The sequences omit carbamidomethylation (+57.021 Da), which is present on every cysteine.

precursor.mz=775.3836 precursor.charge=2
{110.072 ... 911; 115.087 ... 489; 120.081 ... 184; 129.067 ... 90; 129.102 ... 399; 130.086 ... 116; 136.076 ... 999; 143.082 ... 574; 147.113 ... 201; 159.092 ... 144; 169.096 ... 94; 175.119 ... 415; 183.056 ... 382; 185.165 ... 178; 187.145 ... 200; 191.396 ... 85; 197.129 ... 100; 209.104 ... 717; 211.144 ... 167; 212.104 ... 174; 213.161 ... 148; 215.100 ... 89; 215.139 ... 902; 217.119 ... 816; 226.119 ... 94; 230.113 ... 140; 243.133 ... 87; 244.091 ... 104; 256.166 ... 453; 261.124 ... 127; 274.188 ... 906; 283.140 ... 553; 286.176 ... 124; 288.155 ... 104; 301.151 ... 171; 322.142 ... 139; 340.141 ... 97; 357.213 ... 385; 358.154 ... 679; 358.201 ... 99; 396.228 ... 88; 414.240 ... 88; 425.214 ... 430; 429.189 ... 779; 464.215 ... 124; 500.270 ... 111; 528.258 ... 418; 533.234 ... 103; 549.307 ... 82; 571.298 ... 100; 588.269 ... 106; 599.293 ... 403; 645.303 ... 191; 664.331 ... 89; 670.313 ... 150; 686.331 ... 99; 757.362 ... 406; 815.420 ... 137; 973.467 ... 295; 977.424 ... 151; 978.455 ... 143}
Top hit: AAITGYSAAVGYHAPT, probability 99%
Chemical formula: C70H104N18O22
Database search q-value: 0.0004
Protein: Mitochondrial outer membrane protein porin (SMACR_05582, A0A8S8ZFN7)
Residues: 160-175
Observed mass: 1548.753 Da
Fragment annotation: {"imm(H)": 110.072, "a2": 115.087, "imm(Y)": 136.076, "b2": 143.082, "int(SAA-H2O)": 212.104, "y2": 217.119, "int(SAA)": 230.113, "b3": 256.166, "int(AIT)": 286.176, "y3": 288.155, "int(TGY)": 322.142, "b4": 357.213, "int(GYH)": 358.154, "b5-H2O": 396.228, "b5": 414.240, "y4": 425.214, "int(GYHA)": 429.189, "y5": 588.269, "y6": 645.303, "b7": 664.331, "y8": 815.420, "y10": 973.467}

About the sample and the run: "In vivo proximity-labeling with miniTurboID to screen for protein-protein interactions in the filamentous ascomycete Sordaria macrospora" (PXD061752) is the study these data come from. Species: Sordaria macrospora. Sample details: material: mycelium, biotin affinity-enriched proteins; medium: Biomalt maize medium. Digested with trypsin. The mass spectrometer was Q Exactive HF. Charge deconvolution was applied to those fragments whose charge was readable.